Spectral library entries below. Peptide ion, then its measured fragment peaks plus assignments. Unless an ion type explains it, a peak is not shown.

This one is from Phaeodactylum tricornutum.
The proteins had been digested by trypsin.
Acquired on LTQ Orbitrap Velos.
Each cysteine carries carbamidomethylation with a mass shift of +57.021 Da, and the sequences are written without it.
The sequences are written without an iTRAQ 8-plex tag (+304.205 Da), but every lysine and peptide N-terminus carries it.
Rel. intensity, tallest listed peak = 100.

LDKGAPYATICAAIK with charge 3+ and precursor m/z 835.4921
-----
303.112 | 8% (int CAA)
305.209 | 35% (tag ion)
390.298 | 10% (a1)
418.294 | 57% (b1)
451.316 | 93% (y1)
483.313 | 14% (b3²⁺)
511.818 | 11% (b4²⁺)
533.317 | 31% (b2)
547.342 | 100% (b5²⁺)
564.403 | 37% (y2)
595.862 | 12% (b6²⁺)
635.436 | 47% (y3)
677.400 | 45% (b7²⁺)
706.473 | 40% (y4)
712.919 | 54% (b8²⁺)
754.439 | 62% (b9-H2O²⁺)
763.445 | 70% (b9²⁺)
810.974 | 23% (b10-H2O²⁺)
819.983 | 34% (b10²⁺)
829.489 | 14% (prec-H2O³⁺)
866.503 | 81% (y5)
900.001 | 30% (b11²⁺)
935.520 | 19% (b12²⁺)
971.036 | 43% (b13²⁺)
979.592 | 24% (y6)
986.568 | 21% (y13²⁺)
1027.581 | 17% (b14²⁺)
1044.094 | 12% (y14²⁺)
1080.639 | 21% (y7)
1093.680 | 30% (b5)
1151.681 | 14% (y8)
1411.782 | 28% (y10)
-----
Confidence: 99%

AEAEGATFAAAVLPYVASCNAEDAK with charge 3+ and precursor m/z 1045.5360
-----
143.082 | 7% (int AA)
233.128 | 28% (int PY-CO)
261.124 | 52% (int PY)
305.211 | 13% (tag ion)
360.192 | 38% (int PYV)
374.206 | 7% (int LPY)
431.229 | 17% (int PYVA)
451.320 | 36% (y1)
467.742 | 47% (y6-NH3²⁺)
505.284 | 7% (b2)
522.354 | 48% (y2)
637.381 | 30% (y3)
705.367 | 15% (b4)
762.390 | 9% (b5)
766.429 | 21% (y4)
814.902 | 22% (y12²⁺)
833.429 | 33% (b6)
837.462 | 16% (y5)
916.467 | 45% (b7-H2O)
934.475 | 55% (b7)
951.514 | 24% (y6)
1063.527 | 10% (b8-H2O)
1081.551 | 26% (b8)
1111.542 | 27% (y7)
1152.580 | 42% (b9)
1198.567 | 55% (y8)
1223.613 | 37% (b10)
1269.600 | 53% (y9)
1294.656 | 55% (b11)
1368.665 | 19% (y10)
1393.729 | 64% (b12)
1506.812 | 42% (b13)
1531.737 | 10% (y11)
1611.751 | 14% (y12-NH3)
1628.788 | 100% (y12)
1741.866 | 11% (y13)
-----
Confidence: 99%